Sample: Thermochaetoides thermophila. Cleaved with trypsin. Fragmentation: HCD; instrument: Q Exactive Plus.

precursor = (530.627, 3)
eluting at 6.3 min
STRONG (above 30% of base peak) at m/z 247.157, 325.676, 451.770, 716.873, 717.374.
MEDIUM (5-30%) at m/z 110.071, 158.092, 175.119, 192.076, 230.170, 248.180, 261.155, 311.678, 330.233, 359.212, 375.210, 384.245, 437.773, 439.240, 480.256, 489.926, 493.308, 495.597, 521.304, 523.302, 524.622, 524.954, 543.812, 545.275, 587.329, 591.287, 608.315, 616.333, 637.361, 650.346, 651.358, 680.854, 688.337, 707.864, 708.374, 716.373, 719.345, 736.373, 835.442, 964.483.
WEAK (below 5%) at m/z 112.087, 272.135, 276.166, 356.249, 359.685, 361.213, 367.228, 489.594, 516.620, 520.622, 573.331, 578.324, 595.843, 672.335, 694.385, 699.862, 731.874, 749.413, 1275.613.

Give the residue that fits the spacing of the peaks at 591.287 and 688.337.
Subtraction gives 97.050, which matches the residue mass of proline (P) (97.053).

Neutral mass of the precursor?
1588.859 Da = 3 × (m/z − 1.00728).

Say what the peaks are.
175.119	y1
591.287	y5
688.337	y6
523.302	y7^2+
616.333	y9^2+
359.212	b1
545.275	b3
451.770	b4^2+
543.812	b6^2+
587.329	b7^2+
651.358	b8^2+
708.374	b9^2+
158.092	y1-17
272.135	y2-17
578.324	b7-18^2+
699.862	b9-17^2+
524.622	p-18^3+
524.954	p-17^3+
112.087	Imm-R-17
230.170	whole tag

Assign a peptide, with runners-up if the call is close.
(tmt)-EGEK(tmt)PSSQNR
P(correct): 0.99
Alternatives: none close

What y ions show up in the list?
y1, y5, y6, y7 and y9.

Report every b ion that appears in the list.
b1, b3, b4, b6, b7, b8 and b9.